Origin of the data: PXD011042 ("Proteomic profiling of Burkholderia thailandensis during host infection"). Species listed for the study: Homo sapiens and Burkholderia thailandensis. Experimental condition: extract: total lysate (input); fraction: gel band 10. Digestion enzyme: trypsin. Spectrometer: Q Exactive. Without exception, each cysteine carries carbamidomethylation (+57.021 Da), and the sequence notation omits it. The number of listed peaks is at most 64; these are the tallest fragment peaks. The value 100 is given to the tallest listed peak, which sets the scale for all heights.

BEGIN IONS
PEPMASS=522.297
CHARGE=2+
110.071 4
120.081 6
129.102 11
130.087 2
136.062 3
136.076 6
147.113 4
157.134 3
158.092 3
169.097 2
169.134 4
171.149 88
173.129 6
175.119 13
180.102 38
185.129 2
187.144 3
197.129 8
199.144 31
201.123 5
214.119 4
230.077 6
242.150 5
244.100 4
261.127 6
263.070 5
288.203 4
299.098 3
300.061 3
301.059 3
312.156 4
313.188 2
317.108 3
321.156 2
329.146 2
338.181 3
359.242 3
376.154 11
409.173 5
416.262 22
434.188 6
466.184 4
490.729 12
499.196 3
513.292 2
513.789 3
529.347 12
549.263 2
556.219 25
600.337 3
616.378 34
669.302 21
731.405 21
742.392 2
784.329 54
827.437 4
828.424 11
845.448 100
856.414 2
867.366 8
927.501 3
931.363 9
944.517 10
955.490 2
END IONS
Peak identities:
175.119 y1 +R
288.203 y2 +L
359.242 y3 +A
416.262 y4 +G
529.347 y5 +L
616.378 y6 +S
731.405 y7 +D
845.448 y8 +N
944.517 y9 +V
199.144 b2 +VV
313.188 b3 +N
158.092 y1-NH3
827.437 y8-H2O
828.424 y8-NH3
171.149 a2
513.292 precursor-H2O²⁺
157.134 int. AL-CO
173.129 int. SL-CO
185.129 int. AL
201.123 int. SL
214.119 int. VN
230.077 int. ND
242.150 int. LGA
299.098 int. NDS-H2O
317.108 int. NDS
329.146 int. VND
Match: VVNDSLGALR
Match probability: 99%
Other contenders: nothing close
Chemical formula: C44H78N14O15
Matched intensity: 57%
Cleavages seen: 9 of 9
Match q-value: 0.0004
Organism: Burkholderia thailandensis
Observed mass: 1042.579 Da
Residues whose order the peaks leave open: none